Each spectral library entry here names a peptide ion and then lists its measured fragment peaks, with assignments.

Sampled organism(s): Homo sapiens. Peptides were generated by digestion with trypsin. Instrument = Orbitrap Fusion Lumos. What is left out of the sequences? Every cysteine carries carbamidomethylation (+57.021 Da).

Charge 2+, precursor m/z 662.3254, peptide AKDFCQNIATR
120.079 3 imm F
129.101 74
147.111 3
175.117 16 y1
183.112 5 b2-NH3
185.335 3
199.108 3
200.137 18 b2
203.064 4
230.147 3
232.138 5
248.158 13
272.123 7
272.176 4
276.164 3 y2
284.121 4
289.093 4 CQ internal
292.184 3
297.155 4 b3-H2O
315.163 17 b3
316.110 9
345.170 4
347.201 12 y3
460.286 6 y4
498.215 4
574.321 12 y5
626.800 15 y10²⁺
632.294 4
634.315 4
644.317 20
645.300 4
702.381 18 y6
862.407 37 y7
895.518 4
920.359 10
1009.472 41 y8
1021.406 24
1082.990 5
1124.238 5
1124.497 100 y9
Certainty: 99%

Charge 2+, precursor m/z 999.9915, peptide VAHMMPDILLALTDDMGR
175.118 2 y1
193.108 3
209.102 3 AH internal
241.110 2 HM-CO internal
264.181 2
269.106 10 HM internal
290.160 3 b3-H2O
308.171 50 b3
340.143 6 AHM internal
363.180 12 y3
368.138 3
382.136 7
400.146 5 HMM internal
411.217 9 a4
439.212 29 b4
471.184 4 AHMM internal
478.208 10 y4
494.254 5
499.182 3
542.258 6 a5
570.252 19 b5
593.235 2 y5
623.377 1 PDILLA internal
694.281 3 y6
807.366 4 y7
878.404 8 y8
895.415 2 b8
914.940 7 y16²⁺
991.487 9 y9
1008.506 3 b9
1104.571 9 y10
1121.579 1 b10
1192.629 1 b11
1217.655 13 y11
1332.682 5 y12
1411.725 2 y13-H2O
1412.706 2 y13-NH3
1429.735 100 y13
1560.775 32 y14
1691.815 20 y15
Certainty: 99%

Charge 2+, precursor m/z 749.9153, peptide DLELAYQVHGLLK
129.102 24 y1-H2O
136.075 14 imm Y
147.112 17 y1
201.123 66 a2
215.138 12
226.155 12
228.135 11
229.118 43 b2
233.165 100
244.165 58
261.159 22
358.161 41 b3
379.210 13
430.302 16 y4
507.265 16
515.178 11
559.295 26
567.362 17 y5
619.761 12
654.307 12
666.434 11 y6
706.357 17
731.267 16
759.335 12
777.397 12
794.488 13 y7
862.297 12
863.304 23
905.454 46
906.443 16
957.548 36 y8
992.423 13
993.358 16
994.348 20
1000.526 14
1004.525 18
1028.588 38 y9
1136.439 11
1141.672 19 y10
1237.500 51
Certainty: 99%

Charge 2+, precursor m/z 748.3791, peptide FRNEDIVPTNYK
129.101 14 y1-H2O
130.085 7 y1-NH3
136.075 13 imm Y
137.800 4
147.111 18 y1
178.217 16
178.876 5
239.112 7
240.096 8
295.137 10 PTN-H2O internal
301.060 5
310.172 18 y2
313.149 10 PTN internal
325.188 5
353.180 8
424.216 17 y3
448.219 9
476.209 6 PTNY internal
604.307 8 y5-H2O
605.287 8 y5-NH3
622.314 47 y5
662.280 25 b5
739.338 19
775.366 30 b6
812.362 13
846.437 20 a7
874.431 100 b7
941.417 6
1027.455 7
1055.443 8
1072.517 7 b9
1126.481 22
1138.471 7
1186.574 34 b10
1239.564 17
1321.648 12 a11
1349.621 7 b11
1350.639 9
1367.644 8
1432.976 7
Certainty: 99%

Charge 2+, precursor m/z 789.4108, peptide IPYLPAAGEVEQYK
136.075 36 imm Y
147.112 13 y1
175.119 14
178.214 24
183.149 10 a2
187.145 11
201.124 10
211.144 16 b2
215.139 13
233.127 22 PY-CO internal
235.108 17
237.122 25
244.164 11
259.090 8
261.123 46 PY internal
265.118 12
326.174 8
374.206 51 b3
382.191 16
426.198 8 PAAGE internal
459.297 10 a4
487.294 8 b4
546.278 10
567.280 8 y4
586.340 10
671.370 8
908.485 8
923.444 13 y8
942.519 19
984.474 10
994.474 9 y9
1073.538 8
1083.552 20
1084.570 9
1091.532 100 y10
1120.544 12
1196.616 10
1204.617 11 y11
1205.603 10
1367.685 11 y12
Certainty: 99%